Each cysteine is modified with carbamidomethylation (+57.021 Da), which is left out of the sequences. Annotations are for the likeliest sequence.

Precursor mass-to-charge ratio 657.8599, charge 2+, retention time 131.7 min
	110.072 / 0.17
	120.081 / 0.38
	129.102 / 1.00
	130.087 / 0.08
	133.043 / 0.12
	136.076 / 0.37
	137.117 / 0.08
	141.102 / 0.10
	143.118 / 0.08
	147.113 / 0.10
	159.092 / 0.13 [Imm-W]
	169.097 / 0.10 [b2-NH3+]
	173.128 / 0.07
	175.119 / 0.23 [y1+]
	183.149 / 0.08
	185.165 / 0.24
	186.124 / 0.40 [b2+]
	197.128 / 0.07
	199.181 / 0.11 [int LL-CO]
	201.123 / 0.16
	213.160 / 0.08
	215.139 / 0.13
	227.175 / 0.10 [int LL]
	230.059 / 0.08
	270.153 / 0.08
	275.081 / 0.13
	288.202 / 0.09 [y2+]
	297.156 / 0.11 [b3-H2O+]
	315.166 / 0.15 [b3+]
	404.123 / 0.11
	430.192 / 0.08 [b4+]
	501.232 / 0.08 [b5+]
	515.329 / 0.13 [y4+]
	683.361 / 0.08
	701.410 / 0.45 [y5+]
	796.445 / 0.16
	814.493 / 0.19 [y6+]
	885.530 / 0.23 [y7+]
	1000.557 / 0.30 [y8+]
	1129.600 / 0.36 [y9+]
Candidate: GKEDAIWNLLR (confidence 99%)
Modified residues: none
Calculated mass: 1313.7092 Da
Mass error: -3.0 ppm
Matched intensity: 45%
Bonds covered: 8 of 10
Protein: Lactotransferrin (LTF, P02788)
Protein positions: 281-291
Precursor neutral mass: 1313.705 Da

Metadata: The material is from Homo sapiens. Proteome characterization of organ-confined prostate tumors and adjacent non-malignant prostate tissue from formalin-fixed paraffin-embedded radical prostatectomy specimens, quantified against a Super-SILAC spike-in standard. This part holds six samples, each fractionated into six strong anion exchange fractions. Recorded for this sample: material: prostate tissue, FFPE radical prostatectomy; method: Super-SILAC spike-in standard, Q Exactive; extract: whole cell protein extract, FASP digest, SAX fractionation. Precursors were fragmented using HCD.